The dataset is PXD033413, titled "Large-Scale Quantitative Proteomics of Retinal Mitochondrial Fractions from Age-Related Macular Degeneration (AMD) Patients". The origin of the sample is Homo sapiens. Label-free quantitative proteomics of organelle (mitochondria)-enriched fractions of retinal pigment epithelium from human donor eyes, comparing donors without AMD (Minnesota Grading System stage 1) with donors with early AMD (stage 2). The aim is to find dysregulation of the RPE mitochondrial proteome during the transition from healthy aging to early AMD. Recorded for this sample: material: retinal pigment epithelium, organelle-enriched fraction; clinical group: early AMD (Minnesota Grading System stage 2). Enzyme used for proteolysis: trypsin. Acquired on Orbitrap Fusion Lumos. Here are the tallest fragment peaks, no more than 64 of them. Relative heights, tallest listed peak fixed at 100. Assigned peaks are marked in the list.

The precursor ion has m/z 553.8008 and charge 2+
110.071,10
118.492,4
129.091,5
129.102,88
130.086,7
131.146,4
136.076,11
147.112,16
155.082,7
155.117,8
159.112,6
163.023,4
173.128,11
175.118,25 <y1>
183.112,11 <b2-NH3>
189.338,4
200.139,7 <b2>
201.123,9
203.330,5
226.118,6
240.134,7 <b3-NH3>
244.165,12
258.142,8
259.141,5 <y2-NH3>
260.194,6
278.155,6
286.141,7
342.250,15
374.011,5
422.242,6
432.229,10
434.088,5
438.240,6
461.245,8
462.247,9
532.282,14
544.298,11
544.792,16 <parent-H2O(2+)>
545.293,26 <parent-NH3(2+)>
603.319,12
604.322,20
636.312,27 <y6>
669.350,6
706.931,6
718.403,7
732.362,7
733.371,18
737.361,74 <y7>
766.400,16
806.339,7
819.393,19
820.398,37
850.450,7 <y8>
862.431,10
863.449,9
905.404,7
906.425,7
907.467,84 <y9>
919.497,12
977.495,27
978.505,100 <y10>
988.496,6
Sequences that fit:
- KAGITSAMATR, probability 99%
Modified residues: none | Elemental formula: C45H83N15O15S | Intensity explained: 41% | Cleavages seen: 6 of 10